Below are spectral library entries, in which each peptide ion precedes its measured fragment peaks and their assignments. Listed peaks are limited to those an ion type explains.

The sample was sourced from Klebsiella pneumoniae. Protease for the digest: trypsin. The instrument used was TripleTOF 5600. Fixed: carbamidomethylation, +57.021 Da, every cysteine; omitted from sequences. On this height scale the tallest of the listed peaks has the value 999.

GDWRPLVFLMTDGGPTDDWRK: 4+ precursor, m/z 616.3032
343.189 151 internal-WR
459.227 221 y7^2
489.294 621 y3
515.229 194 b4
516.249 999 y9^2
573.762 236 y10^2
604.320 290 y4
725.369 245 b6
796.445 199 a7
820.382 215 y6
824.445 715 b7
917.462 235 y7
971.516 290 b8
1031.501 537 y9
Confidence: confident